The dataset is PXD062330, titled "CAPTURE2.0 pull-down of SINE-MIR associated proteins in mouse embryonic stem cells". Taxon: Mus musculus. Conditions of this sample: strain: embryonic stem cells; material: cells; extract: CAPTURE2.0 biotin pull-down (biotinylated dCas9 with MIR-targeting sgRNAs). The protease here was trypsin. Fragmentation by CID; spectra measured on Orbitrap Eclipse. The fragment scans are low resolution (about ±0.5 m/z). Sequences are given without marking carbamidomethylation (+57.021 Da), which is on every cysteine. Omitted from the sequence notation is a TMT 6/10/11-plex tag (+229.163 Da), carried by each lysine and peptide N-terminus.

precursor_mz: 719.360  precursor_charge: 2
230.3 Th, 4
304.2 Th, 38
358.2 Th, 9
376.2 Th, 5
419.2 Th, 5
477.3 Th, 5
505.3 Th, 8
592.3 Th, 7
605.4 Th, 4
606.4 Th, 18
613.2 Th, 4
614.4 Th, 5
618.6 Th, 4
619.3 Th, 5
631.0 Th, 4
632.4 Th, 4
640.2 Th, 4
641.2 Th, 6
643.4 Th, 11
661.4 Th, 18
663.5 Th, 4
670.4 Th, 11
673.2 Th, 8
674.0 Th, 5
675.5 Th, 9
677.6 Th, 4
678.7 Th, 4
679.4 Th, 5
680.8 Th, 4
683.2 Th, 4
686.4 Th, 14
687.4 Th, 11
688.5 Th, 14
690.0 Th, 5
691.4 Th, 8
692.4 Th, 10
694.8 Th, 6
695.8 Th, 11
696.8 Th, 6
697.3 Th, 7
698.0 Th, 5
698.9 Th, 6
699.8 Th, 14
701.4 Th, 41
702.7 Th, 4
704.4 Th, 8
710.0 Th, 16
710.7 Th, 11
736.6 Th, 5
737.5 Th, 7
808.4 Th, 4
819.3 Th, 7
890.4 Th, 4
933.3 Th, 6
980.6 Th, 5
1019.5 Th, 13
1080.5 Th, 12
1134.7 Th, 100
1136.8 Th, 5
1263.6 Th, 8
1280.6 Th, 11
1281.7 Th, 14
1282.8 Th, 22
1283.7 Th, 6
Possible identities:
  QFSVQAEDER	99%
Modified residues: only the fixed ones | Formula: C58[13C]4H97N16[15N]O22 | Monoisotopic mass: 1436.7099 Da | Intensity explained: 36% | Bonds covered: 9 of 9 | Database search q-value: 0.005 | Protein: E3 ubiquitin-protein ligase TRIP12 (Trip12, G5E870) | Residues: 1398-1407 | Protein's organism: Mus musculus
Peak annotations: 304.2 y(2), 358.2 b(1), 419.2 y(3), 477.3 a(2), 505.3 b(2), 592.3 b(3), 619.3 y(5), 663.5 a(4), 691.4 b(4), 819.3 b(5), 890.4 b(6), 1019.5 b(7), 1080.5 y(9), 1134.7 b(8), 1263.6 b(9)